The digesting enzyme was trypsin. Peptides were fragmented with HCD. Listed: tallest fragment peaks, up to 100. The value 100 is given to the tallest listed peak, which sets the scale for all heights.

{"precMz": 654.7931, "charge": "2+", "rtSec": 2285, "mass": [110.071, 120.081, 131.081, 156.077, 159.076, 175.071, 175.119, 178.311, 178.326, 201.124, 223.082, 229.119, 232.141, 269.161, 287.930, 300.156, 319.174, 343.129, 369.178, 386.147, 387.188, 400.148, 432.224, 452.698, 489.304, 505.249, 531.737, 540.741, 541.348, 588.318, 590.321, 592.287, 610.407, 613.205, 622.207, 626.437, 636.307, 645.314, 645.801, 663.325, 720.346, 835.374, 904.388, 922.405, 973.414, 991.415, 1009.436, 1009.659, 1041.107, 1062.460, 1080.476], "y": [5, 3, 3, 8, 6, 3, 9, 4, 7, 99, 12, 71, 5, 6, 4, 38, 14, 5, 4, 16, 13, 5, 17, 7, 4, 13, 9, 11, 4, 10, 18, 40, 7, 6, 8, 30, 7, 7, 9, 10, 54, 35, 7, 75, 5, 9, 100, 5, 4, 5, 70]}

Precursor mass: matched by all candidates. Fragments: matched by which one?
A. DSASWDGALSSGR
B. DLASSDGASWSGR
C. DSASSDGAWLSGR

B, DLASSDGASWSGR. Matched fragment ions of the b and y series: 4 for A, 15 for B and 3 for C.

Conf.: 99%
Matched peaks:
mz,ion
175.119,y1 +R
232.141,y2 +G
319.174,y3 +S
505.249,y4 +W
592.287,y5 +S
663.325,y6 +A
720.346,y7 +G
835.374,y8 +D
922.405,y9 +S
1009.436,y10 +S
1080.476,y11 +A
540.741,y11++
229.119,b2 +DL
300.156,b3 +A
387.188,b4 +S
645.314,y6-H2O
904.388,y9-H2O
452.698,y9-H2O++
991.415,y10-H2O
1062.460,y11-H2O
531.737,y11-H2O++
369.178,b4-H2O
201.124,a2
131.081,int. AS-CO
159.076,int. AS
175.071,int. SS